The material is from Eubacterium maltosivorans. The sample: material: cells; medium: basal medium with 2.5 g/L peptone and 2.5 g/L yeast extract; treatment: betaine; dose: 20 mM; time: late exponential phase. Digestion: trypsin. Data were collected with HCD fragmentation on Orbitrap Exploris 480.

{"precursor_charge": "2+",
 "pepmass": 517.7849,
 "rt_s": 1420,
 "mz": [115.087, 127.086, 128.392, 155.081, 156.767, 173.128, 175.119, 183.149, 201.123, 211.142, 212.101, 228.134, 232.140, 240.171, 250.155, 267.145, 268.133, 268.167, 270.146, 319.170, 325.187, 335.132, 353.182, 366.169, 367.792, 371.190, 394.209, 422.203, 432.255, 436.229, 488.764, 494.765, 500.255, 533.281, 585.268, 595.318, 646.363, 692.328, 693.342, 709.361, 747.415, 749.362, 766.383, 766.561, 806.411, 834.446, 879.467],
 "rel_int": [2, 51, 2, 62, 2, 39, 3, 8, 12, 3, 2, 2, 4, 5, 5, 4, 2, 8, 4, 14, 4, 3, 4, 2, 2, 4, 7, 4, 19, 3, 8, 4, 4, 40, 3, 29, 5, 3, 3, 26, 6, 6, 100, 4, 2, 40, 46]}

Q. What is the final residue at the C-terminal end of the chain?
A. That is arginine (R).

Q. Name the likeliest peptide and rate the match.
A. SISTLPFGGR 99%

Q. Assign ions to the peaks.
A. y1 = 175.119 | y2 = 232.140 | y4 = 436.229 | y5 = 533.281 | y5²⁺ = 267.145 | y6 = 646.363 | y7 = 747.415 | y8 = 834.446 | b2 = 201.123 | b3-H2O = 270.146 | b4-H2O = 371.190 | a2 = 173.128

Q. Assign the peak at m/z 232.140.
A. The peak at m/z 232.140 belongs to y2, i.e. the last 2 residues (GR), charge 1+.